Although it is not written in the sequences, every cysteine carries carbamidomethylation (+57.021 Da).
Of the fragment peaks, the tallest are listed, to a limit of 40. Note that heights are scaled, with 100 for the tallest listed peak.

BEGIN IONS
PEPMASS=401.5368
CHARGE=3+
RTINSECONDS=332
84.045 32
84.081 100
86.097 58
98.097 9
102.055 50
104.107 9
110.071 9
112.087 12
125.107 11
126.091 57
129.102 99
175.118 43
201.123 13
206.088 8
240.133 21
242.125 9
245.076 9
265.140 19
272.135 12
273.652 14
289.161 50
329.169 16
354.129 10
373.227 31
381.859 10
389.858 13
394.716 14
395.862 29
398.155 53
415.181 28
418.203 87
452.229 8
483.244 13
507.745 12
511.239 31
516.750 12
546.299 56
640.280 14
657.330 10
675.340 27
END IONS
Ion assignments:
175.118,y1
289.161,y2
418.203,y3
546.299,y4
273.652,y4²⁺
675.340,y5
394.716,y6²⁺
452.229,y7²⁺
516.750,y8²⁺
415.181,b3
272.135,y2-NH3
265.140,y4-NH3²⁺
657.330,y5-H2O
329.169,y5-H2O²⁺
507.745,y8-H2O²⁺
398.155,b3-NH3
511.239,b4-NH3
640.280,b5-NH3
395.862,parent-NH3³⁺
245.076,internal ED
84.045,immonium E-H2O
84.081,immonium K-NH3
86.097,immonium L/I
102.055,immonium E
112.087,immonium R-NH3
Interpretation: [+42.0106]-KEDIEKENR, 0.85
Modifications: acetylation on the N-terminus; Monoisotopic mass: 1201.5939 Da; Precursor mass error: -4.4 ppm; Explained intensity: 71%; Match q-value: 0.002; Protein match: Troponin I, cardiac muscle (Tnni3, P48787); Protein positions: 179-187; Stretches of unproven order: none

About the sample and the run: Derived from Mus musculus. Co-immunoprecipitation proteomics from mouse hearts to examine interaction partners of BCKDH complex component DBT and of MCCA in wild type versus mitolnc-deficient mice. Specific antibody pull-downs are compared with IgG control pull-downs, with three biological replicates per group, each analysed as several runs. Recorded for this sample: genotype: wild type; treatment: anti-MCCA antibody pull-down. Protease: trypsin. The instrument was Q Exactive, and the fragmentation method was HCD.